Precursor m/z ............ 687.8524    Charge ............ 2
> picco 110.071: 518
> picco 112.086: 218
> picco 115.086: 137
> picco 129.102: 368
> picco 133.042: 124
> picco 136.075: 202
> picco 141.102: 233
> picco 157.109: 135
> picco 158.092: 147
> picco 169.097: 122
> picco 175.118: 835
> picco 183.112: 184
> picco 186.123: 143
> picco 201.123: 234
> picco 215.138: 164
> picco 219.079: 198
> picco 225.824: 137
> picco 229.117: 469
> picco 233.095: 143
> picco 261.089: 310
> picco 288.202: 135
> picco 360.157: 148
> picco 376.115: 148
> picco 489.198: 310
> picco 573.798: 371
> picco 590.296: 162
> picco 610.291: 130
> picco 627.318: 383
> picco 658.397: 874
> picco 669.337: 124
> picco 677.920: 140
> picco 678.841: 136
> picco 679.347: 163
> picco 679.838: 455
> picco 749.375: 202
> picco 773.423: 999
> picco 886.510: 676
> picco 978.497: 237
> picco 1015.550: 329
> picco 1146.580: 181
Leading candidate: LDMEIDGQK(cam)LR - 0.70
Precursor neutral mass: 1373.690 Da
Matched peaks: imm(R-NH3) at 112.086; y1-H2O at 157.109; y1-NH3 at 158.092; y1 at 175.118; a2 at 201.123; b2 at 229.117; ME-CO internal at 233.095; ME internal at 261.089; y2 at 288.202; b3 at 360.157; DME internal at 376.115; b4 at 489.198; y9++ at 573.798; y5 at 658.397; parent-H2O++ at 678.841; parent-H2O++ isotope at 679.347; y6 at 773.423; y7 at 886.510; y8 at 1015.550; y9 at 1146.580

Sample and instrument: Sample species: Homo sapiens. Experimental condition: strain: Expi293F; material: purified recombinant PBAF complex bound to acetylated nucleosome; treatment: DSS cross-linking with ADP-BeF3. The digestion used trypsin. Spectra were acquired by HCD fragmentation; the instrument was Q Exactive.